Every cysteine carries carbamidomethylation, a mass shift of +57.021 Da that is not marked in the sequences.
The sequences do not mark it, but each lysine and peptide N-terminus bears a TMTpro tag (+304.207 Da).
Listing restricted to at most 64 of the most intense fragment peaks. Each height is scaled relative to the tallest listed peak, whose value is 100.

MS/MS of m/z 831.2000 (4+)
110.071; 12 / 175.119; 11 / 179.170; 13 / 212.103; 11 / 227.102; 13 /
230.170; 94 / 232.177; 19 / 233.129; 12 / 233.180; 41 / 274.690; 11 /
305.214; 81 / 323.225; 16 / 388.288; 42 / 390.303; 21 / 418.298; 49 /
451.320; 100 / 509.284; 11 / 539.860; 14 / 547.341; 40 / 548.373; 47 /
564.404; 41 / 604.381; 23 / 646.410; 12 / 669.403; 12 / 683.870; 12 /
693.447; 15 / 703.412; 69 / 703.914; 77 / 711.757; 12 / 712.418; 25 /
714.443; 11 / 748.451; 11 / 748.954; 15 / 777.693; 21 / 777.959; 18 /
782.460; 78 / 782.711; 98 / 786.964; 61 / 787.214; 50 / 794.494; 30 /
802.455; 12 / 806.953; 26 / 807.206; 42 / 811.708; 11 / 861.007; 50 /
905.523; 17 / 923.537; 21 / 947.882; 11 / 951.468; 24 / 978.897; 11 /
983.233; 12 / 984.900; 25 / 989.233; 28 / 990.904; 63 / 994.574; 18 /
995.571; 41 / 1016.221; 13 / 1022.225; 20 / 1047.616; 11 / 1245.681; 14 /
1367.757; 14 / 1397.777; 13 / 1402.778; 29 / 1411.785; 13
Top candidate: IEVKEES(ph)PQS(ph)KAETELK, 99%
Molecular formula: C115[13C]28H243N25[15N]8O50P2
Precursor mass error: +1.4 ppm
Share of listed intensity explained: 37%
Backbone bonds with an ion: 11 of 16
From protein: Protein 4.1 (EPB41, P11171)
Residues whose order the peaks leave open: E6-K11
Peak assignments: 451.320 [y1] | 305.214 [cleaved tag] | 703.914 [b7-H3PO4^2+i] | 703.412 [b7-H3PO4^2] | 861.007 [y10-H3PO4^2] | 418.298 [b1] | 564.404 [y2] | 547.341 [b2] | 794.494 [y4] | 604.381 [b5^2] | 390.303 [a1] | 923.537 [y5] | 994.574 [y6] | 905.523 [y5-H2O] | 693.447 [y3] | 748.954 [y8-H3PO4^2+i] | 539.860 [b4^2] | 646.410 [b3] | 748.451 [y8-H3PO4^2]

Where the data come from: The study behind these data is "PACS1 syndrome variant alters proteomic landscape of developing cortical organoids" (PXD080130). Species of origin: Homo sapiens. Sample conditions: material: cortical organoids. Cleavage enzyme: trypsin. The spectra come from Orbitrap Fusion Lumos, and fragmentation was by HCD.